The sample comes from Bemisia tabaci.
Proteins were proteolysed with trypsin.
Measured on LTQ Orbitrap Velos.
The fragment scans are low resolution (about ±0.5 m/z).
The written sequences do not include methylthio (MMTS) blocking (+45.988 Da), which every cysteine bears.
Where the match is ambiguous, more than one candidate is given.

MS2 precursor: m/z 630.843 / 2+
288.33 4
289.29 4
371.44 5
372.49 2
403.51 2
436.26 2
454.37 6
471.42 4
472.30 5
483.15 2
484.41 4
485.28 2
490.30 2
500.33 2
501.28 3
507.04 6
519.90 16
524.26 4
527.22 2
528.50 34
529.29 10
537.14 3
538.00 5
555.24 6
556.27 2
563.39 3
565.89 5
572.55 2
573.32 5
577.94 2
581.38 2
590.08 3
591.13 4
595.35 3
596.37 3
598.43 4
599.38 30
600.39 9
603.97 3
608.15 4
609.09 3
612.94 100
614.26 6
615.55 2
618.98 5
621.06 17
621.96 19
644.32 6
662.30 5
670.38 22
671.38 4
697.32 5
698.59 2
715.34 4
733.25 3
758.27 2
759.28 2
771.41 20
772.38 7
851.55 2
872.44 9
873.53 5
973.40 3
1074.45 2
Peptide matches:
1. VSTTTTAAPAAAAK (confidence 0.99)
Formula: C53H93N15O20; Share of listed intensity explained: 39%; Bonds covered: 5 of 13; Source protein: PPM-type phosphatase domain-containing protein (BEMITA_LOCUS9296, A0A9P0CCE9); Position in protein: 1255-1268; Organism: Bemisia tabaci; Neutral mass: 1259.671 Da; Residues the ladder does not order: V1-T4, P9-K14
Identified fragments: b5-H2O 472.30, b5 490.30, y6 528.50, a6 563.39, b6-H2O 573.32, y7 599.38, y7 M+1 600.39, parent-H2O^2 621.96, b7-H2O 644.32, b7 662.30, y8 670.38, y8 M+1 671.38, b8-H2O 715.34, y9 771.41, y9 M+1 772.38, y10 872.44